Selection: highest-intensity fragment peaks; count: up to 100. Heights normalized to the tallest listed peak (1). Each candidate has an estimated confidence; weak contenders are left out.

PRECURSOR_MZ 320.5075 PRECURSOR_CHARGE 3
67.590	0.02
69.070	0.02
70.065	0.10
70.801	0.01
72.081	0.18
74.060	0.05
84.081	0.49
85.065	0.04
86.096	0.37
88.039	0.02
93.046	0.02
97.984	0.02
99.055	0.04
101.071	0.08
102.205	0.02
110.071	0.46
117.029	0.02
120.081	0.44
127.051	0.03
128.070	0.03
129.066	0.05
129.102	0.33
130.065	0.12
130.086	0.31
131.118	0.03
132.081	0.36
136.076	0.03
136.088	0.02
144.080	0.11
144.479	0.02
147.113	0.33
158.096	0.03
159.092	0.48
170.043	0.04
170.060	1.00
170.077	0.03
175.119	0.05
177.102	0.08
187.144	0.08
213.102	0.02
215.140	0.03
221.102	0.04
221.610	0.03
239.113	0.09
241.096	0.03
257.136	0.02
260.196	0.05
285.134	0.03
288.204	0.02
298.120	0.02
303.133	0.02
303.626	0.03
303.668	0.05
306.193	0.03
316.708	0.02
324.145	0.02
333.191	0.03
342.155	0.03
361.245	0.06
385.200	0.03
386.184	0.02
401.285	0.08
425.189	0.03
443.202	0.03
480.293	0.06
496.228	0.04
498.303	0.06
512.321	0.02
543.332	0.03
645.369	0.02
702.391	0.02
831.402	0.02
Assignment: WAGFHTIK
ID confidence: 0.99
Chemical formula: C47H66N12O10; Error: -1.9 ppm; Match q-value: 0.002; Protein match: SURP and G-patch domain-containing protein 2 (SUGP2, Q8IX01); Position in protein: 335-342; Taxon: Homo sapiens; Residues the ladder does not order: W1-A2
Peaks accounted for:
immonium K-17: 84.08
immonium W: 159.09
immonium H: 110.07
immonium F: 120.08
immonium L/I: 86.10
y1: 147.11
y1-18: 129.10
y1-17: 130.09
y3: 361.25
y4-18: 480.29
y4: 498.30
y1^2: 74.06
y2: 260.20
internal GFH: 342.16
internal GFHT: 443.20
y5: 645.37
internal FHT: 386.18
y6: 702.39

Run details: Species listed for the study: Caenorhabditis elegans and Homo sapiens. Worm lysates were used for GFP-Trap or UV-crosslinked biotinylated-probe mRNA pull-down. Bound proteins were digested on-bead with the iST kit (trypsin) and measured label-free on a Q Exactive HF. Digestion protease: trypsin. Acquisition details: instrument Q Exactive HF, fragmentation HCD.